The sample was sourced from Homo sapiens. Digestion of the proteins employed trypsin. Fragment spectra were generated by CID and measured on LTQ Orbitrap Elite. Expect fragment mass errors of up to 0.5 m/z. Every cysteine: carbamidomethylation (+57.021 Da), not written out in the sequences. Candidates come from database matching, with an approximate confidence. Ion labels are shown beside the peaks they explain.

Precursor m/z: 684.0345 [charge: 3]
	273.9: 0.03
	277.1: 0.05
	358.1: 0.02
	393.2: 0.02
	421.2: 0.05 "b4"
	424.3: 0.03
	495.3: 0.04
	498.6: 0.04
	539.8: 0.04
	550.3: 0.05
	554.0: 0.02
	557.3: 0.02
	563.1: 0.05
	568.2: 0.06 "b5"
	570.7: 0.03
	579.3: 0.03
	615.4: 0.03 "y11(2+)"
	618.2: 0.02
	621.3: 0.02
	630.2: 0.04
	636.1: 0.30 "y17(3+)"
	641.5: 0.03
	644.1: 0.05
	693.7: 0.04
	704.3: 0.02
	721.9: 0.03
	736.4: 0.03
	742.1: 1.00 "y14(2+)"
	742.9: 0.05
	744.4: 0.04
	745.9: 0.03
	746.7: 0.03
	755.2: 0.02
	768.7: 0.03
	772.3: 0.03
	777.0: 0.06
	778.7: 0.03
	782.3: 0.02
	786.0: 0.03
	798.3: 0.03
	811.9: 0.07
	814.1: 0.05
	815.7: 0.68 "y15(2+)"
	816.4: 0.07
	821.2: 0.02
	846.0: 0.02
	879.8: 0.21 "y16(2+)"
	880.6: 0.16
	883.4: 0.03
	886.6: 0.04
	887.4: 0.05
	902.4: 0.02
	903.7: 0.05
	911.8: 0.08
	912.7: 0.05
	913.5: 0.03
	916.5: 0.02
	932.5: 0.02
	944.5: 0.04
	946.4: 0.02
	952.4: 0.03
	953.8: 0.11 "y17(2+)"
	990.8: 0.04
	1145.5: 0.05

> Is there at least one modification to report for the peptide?
No.

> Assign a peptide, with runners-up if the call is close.
GSFEFPVGDAVSKVLQIEK [secure, 98%]

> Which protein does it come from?
Complement C4-A (C4A, P0C0L4), residues 917 to 935; it is shared, with other genes numbering 1.

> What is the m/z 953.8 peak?
The signal at m/z 953.8 is annotated y17(2+): the last 17 residues (FEFPVGDAVSKVLQIEK), charge 2+.

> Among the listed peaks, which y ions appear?
y11, y14, y15, y16 and y17.